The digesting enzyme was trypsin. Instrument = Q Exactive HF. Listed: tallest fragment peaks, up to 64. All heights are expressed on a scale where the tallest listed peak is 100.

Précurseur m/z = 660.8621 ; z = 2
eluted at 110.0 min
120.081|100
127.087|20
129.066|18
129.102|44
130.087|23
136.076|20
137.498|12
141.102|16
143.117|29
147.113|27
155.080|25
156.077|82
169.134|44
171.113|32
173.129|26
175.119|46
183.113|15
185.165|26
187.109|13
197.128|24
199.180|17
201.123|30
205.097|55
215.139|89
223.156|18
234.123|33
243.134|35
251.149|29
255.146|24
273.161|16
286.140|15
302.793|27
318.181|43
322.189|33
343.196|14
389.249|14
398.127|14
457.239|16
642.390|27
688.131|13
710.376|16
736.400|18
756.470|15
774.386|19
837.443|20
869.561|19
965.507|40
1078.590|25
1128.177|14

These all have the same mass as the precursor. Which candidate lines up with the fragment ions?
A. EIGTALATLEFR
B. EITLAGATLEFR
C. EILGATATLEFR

C, EILGATATLEFR.

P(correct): 99%
Peak assignments: 175.12 y1 | 322.19 y2 | 736.40 y6 | 837.44 y7 | 965.51 y9 | 1078.59 y10 | 243.13 b2 | 215.14 a2 | 343.20 LGAT internal | 120.08 immonium F